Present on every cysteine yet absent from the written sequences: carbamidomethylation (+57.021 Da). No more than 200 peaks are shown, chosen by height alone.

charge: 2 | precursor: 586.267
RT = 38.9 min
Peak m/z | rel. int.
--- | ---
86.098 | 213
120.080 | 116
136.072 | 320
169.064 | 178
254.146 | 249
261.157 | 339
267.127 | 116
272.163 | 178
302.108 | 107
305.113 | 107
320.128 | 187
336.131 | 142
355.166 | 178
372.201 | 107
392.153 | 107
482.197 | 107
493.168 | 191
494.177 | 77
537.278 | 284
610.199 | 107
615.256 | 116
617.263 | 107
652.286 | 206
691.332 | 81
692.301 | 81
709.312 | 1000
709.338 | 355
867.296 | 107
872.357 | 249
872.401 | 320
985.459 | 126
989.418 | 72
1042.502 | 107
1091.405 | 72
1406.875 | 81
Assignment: EGLYGDFENK
Confidence: 0.98
Modified residues: none
Monoisotopic mass: 1170.5193 Da
Backbone bonds with an ion: 5 of 9
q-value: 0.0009
Protein match: Chaperone protein HtpG (htpG, P56116)
Location: 388-397
Taxon: Helicobacter pylori
Neutral mass: 1170.519 Da
Stretches of unproven order: L3-Y4, D6-E8, N9-K10
Fragment ions: 709.312: y6 | 261.157: y2 | 86.098: immonium L/I | 652.286: y5 | 169.064: b2-H2O | 272.163: a3 | 355.166: y6++ | 985.459: y8 | 120.080: immonium F | 617.263: b6-H2O | 1042.502: y9 | 692.301: y6-NH3

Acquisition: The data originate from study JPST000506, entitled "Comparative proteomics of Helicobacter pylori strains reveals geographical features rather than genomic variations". The sample: organism: Helicobacter pylori. Cleavage enzyme: trypsin.